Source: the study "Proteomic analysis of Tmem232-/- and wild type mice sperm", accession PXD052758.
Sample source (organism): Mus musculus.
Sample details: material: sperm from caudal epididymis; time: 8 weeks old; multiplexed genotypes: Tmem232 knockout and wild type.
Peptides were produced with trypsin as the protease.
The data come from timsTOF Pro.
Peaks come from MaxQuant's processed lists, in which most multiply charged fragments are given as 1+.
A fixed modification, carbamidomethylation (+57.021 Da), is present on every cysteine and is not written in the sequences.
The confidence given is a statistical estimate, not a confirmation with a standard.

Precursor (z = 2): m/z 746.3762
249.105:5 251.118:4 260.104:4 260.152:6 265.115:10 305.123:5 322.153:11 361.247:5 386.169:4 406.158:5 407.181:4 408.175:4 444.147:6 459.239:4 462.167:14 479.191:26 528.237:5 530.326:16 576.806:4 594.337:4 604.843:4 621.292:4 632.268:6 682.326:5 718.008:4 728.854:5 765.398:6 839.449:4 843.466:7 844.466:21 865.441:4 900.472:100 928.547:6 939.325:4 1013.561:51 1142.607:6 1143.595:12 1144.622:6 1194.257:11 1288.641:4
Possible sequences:
1) WYEIGPTDLLER (90%)
Calculated monoisotopic mass: 1490.7405 Da | Explained intensity: 53% | Bonds covered: 5 of 11 | Protein's organism: Mus musculus | Order not shown by the fragments: W1-Y2, P6-D8, L9-R12
Fragment assignments: 322.15 a_2, 479.19 b_3, 530.33 y_4, 843.47 y_7, 900.47 y_8, 1013.56 y_9, 1142.61 y_10, 1288.64 y_11-17